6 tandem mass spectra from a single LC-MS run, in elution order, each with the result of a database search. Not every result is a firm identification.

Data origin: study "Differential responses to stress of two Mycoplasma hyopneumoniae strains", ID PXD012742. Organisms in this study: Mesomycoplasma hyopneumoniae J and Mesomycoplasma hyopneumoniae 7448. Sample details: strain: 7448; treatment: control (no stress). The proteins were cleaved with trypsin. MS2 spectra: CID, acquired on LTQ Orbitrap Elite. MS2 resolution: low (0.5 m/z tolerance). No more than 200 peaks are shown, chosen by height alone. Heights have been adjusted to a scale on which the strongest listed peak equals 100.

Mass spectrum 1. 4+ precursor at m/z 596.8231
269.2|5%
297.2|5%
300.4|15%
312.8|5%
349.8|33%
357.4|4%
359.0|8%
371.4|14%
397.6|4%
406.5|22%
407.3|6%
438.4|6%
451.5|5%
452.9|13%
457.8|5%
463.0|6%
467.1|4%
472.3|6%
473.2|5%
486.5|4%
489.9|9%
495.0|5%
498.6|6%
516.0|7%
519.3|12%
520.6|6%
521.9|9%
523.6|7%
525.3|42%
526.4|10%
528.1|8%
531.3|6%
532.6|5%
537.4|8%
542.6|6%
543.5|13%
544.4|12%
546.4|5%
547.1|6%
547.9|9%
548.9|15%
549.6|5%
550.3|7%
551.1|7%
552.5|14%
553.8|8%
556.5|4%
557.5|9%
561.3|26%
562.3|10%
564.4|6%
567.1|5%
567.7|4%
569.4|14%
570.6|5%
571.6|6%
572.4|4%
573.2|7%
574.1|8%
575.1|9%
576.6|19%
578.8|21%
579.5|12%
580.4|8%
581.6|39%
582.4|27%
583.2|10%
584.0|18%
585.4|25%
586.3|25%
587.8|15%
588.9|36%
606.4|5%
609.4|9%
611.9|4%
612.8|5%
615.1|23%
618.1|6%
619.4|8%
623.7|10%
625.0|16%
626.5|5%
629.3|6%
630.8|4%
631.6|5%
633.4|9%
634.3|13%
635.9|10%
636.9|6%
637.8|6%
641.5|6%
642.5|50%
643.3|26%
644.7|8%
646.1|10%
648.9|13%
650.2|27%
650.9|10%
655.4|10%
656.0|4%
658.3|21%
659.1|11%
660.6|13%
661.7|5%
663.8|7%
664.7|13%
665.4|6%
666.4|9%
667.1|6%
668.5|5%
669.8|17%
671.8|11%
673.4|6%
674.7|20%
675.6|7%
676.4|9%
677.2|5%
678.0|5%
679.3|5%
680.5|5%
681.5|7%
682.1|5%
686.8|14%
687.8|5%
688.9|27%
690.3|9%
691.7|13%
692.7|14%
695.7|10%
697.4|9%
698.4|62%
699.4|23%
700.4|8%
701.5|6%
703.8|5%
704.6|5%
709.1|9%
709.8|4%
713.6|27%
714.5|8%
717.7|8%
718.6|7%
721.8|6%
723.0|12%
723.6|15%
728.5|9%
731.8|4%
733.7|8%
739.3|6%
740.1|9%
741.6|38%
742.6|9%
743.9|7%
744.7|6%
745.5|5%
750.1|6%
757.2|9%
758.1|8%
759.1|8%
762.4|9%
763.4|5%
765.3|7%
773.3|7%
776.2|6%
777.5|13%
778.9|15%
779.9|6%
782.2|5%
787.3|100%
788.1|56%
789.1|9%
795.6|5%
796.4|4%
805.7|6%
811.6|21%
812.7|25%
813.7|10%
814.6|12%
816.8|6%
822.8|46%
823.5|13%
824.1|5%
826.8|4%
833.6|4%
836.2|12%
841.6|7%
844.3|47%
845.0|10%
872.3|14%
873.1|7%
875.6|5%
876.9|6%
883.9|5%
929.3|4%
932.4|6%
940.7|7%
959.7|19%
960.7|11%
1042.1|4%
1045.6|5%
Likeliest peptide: unknown

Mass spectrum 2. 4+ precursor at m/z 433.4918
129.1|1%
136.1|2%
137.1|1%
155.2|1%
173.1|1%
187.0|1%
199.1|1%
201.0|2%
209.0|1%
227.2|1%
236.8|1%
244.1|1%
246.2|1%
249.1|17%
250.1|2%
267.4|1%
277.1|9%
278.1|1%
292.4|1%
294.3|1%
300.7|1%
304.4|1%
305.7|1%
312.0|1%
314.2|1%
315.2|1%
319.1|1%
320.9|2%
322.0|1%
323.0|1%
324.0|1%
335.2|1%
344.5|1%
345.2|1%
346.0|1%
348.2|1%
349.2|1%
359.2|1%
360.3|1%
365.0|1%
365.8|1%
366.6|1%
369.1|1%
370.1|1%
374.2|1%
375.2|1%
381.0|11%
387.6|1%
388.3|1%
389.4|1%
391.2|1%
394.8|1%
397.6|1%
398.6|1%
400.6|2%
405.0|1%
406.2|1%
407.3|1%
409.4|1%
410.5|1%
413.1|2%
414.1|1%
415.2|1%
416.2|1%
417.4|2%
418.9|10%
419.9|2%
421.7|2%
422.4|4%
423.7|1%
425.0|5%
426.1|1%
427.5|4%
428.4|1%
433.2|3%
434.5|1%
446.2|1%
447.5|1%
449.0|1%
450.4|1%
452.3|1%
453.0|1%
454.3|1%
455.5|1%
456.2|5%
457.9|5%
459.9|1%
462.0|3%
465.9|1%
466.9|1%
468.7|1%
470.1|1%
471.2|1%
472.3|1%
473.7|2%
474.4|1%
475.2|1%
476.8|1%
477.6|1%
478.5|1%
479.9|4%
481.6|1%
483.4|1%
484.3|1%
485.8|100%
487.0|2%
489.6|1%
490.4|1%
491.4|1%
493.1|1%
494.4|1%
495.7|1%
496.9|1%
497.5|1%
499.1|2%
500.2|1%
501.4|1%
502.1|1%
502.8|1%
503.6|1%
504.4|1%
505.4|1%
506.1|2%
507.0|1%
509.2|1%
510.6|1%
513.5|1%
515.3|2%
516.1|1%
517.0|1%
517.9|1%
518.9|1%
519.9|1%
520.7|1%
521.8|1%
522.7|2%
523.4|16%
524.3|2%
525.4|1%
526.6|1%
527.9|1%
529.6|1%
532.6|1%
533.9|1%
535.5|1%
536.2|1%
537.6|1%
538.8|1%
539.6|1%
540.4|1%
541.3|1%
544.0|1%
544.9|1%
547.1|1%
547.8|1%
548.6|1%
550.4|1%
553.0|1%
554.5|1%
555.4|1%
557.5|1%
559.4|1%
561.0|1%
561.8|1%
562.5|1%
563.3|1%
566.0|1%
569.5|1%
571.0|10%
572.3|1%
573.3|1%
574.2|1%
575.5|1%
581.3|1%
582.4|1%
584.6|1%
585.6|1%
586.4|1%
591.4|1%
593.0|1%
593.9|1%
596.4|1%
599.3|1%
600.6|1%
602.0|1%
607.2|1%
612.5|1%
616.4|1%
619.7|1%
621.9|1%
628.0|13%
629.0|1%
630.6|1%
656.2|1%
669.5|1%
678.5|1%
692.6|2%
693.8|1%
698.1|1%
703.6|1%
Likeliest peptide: YLAENPEDAKKIIAR, good
Error: +1.0 ppm
Explained intensity: 54%
Order not shown by the fragments: P6-R15
Peak labels: y10^2 (571.0) | y10^3 (381.0) | y11^2 (628.0) | y11^3 (418.9) | y12^3 (462.0) | y13^3 (485.8) | y14^3 (523.4) | b2 (277.1) | a2 (249.1)

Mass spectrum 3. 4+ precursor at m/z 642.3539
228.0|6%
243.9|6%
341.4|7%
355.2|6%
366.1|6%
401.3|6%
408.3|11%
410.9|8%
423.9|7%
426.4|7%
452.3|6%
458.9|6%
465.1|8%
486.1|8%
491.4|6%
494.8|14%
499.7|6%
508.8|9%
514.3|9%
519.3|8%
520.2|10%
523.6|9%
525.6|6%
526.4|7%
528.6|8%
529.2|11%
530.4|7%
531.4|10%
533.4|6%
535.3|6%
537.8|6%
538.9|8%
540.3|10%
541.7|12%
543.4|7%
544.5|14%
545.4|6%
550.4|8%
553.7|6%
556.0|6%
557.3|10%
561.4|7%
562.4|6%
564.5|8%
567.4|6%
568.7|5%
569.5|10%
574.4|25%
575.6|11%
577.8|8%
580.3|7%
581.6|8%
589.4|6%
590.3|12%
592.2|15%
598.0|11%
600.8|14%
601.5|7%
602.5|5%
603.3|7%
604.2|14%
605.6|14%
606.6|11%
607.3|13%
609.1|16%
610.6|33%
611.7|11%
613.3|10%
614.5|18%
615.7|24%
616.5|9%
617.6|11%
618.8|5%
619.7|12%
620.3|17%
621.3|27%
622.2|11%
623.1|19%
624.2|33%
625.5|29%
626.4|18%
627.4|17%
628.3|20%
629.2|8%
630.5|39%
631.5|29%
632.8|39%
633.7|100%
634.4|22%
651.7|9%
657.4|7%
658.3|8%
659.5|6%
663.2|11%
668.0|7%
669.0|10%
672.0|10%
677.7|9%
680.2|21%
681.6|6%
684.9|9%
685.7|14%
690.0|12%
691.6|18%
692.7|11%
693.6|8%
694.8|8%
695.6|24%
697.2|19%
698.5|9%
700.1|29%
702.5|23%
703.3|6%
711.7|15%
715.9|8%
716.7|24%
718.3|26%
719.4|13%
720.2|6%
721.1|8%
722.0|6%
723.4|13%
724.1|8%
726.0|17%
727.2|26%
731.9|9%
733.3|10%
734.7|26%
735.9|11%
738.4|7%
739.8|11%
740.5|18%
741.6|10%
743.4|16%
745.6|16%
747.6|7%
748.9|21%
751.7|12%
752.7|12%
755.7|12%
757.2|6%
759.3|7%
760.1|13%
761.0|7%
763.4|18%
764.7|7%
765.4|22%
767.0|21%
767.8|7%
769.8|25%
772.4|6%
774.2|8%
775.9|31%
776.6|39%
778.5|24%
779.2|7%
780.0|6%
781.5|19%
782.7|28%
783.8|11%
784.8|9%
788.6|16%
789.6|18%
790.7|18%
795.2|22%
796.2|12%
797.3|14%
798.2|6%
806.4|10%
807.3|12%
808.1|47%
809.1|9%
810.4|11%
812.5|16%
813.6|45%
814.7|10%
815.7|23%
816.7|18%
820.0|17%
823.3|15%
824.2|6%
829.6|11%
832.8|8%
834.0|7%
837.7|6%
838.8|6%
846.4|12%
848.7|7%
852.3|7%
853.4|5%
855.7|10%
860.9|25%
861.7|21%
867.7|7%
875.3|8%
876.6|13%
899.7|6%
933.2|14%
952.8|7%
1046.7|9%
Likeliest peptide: KPNAYSGKGISYQDEILKLKEGK, good
Error: +2.4 ppm
Explained intensity: 11%
Order not shown by the fragments: P2-G9, S11-Y12, Q13-E15, K18-K23
Peak labels: y6 (702.5) | y7 (815.7) | y13^2 (775.9) | y14^2 (832.8) | y22^3 (813.6) | b12^2 (633.7) | b15^2 (820.0) | b16^2 (876.6) | b17^2 (933.2) | y5 or b5 (574.4)

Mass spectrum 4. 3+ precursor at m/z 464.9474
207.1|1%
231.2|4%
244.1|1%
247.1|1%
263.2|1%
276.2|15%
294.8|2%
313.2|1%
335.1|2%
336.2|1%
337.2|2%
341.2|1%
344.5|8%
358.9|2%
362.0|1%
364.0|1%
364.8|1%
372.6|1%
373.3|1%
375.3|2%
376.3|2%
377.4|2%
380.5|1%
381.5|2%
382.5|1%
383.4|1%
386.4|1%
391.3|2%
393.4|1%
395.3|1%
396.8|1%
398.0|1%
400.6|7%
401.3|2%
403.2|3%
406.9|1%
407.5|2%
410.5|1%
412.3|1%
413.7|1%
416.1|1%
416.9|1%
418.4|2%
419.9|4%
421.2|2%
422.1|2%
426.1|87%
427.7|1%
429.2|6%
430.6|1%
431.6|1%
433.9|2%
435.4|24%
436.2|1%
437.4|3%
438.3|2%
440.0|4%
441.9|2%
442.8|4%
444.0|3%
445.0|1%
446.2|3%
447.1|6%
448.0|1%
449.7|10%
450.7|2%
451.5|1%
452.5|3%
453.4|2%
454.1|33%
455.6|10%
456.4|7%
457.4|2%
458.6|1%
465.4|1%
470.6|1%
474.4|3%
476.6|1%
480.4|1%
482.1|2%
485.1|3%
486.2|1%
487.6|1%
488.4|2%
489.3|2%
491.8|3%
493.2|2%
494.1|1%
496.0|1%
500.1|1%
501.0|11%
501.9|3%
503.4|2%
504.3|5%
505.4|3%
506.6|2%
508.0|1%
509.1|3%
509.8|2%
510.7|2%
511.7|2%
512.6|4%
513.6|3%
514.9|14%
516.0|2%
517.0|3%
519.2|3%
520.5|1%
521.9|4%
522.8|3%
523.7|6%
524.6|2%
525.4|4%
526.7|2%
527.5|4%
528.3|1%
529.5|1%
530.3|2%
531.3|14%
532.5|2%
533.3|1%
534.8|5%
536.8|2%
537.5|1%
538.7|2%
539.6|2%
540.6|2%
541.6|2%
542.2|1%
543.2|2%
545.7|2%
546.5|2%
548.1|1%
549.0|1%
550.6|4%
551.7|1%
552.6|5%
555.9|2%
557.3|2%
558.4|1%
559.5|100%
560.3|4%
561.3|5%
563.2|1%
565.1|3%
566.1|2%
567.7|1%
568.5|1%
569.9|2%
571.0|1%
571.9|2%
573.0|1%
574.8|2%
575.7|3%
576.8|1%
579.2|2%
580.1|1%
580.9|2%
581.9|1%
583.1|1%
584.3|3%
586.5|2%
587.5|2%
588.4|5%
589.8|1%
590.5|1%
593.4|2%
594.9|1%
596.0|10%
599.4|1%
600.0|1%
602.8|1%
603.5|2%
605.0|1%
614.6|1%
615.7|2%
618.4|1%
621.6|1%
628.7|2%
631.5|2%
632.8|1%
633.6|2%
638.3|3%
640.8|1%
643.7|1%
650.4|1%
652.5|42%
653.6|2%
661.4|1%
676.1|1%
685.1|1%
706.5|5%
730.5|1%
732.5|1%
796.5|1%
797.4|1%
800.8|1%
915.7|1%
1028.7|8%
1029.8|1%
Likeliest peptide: FKPSKVLKDFIA, good
Error: +1.9 ppm
Explained intensity: 28%
Order not shown by the fragments: F1-K2, P3-K5, K8-F10
Peak labels: y5 (593.4) | y6 (706.5) | y10^2 (559.5) | b2 (276.2) | b5 (588.4) | b6^2 (344.5) | b10^2 (596.0) | b11^2 (652.5) | b11^3 (435.4)

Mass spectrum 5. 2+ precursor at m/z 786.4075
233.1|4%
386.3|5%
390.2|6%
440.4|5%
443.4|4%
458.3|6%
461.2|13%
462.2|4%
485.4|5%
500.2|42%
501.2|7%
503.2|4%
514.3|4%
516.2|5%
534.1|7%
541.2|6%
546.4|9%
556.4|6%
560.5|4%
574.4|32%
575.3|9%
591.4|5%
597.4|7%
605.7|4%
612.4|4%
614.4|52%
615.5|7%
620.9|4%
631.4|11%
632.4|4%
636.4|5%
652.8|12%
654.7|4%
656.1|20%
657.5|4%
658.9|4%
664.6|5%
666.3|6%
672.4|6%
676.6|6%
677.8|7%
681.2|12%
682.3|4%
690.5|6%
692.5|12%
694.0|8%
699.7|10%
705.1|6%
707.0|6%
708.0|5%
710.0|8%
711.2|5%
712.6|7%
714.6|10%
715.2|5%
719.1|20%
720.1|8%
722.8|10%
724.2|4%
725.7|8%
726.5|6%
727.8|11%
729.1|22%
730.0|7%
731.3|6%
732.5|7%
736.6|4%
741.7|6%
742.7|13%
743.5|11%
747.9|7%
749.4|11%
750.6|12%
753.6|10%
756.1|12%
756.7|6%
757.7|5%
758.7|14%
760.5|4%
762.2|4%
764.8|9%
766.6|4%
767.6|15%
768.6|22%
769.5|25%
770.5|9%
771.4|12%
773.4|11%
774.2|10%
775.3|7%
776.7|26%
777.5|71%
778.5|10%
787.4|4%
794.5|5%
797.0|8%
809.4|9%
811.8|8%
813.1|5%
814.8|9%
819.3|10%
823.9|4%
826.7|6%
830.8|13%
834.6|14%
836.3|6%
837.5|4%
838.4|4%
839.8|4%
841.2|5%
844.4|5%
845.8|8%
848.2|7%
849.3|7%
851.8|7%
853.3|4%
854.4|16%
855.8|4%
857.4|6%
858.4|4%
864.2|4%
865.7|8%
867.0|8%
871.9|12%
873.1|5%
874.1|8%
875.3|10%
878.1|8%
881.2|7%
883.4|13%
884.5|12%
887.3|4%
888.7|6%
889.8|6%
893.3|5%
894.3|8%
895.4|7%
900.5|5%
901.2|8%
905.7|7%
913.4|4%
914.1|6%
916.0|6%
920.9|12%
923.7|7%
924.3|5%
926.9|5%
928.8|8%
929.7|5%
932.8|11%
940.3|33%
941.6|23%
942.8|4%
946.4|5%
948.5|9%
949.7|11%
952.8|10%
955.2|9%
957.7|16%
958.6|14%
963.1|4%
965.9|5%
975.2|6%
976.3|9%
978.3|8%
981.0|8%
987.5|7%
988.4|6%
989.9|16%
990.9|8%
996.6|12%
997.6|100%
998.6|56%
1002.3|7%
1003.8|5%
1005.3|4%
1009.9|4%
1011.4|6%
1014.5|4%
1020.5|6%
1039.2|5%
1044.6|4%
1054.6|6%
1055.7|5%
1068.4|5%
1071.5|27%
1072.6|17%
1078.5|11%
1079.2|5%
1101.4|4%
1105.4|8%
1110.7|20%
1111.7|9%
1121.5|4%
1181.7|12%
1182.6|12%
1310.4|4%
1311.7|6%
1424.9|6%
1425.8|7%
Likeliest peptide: none found

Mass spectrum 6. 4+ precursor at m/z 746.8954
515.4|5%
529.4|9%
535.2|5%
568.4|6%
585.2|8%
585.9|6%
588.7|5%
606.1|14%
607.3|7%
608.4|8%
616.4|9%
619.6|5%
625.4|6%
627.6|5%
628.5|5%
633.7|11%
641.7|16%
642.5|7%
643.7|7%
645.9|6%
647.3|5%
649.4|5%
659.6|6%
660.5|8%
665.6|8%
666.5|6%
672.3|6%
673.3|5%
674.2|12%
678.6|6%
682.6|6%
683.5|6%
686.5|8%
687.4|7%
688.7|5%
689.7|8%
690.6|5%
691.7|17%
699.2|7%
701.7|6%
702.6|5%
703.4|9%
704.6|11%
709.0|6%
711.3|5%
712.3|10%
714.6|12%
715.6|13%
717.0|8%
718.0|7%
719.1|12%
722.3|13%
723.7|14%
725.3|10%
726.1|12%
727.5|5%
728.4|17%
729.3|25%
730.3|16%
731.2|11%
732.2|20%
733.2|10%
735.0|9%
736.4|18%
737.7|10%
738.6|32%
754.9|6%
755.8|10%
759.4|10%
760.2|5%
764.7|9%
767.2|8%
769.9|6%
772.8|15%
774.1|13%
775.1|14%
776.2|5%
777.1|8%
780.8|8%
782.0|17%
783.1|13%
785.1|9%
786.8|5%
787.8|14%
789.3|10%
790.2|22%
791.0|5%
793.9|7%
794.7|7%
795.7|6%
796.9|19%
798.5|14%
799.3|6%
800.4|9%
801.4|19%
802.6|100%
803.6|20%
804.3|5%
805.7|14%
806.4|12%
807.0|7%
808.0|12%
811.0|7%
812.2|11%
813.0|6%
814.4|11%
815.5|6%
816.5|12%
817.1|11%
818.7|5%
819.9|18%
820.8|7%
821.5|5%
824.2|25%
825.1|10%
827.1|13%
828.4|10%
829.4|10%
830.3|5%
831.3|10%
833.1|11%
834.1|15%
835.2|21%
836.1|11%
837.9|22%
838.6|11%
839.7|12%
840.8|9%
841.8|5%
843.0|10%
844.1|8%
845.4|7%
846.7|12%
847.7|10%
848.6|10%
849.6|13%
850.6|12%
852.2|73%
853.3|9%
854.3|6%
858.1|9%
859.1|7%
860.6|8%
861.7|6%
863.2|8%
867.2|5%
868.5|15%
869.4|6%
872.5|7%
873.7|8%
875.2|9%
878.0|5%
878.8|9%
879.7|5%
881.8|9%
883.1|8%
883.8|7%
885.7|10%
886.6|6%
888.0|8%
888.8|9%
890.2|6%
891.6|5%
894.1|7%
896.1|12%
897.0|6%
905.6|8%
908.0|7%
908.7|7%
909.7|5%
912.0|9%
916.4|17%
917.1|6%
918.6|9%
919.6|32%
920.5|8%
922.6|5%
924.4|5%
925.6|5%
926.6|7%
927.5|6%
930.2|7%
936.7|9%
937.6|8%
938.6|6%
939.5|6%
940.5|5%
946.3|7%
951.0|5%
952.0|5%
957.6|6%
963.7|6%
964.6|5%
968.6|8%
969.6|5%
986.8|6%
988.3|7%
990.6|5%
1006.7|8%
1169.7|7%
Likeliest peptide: GLMANKYIDYLVQEDPVLLVDYTRR, fair
Peak labels: y7 (922.6) | y12^2 (738.6) | y13^2 (802.6) | y14^2 (852.2)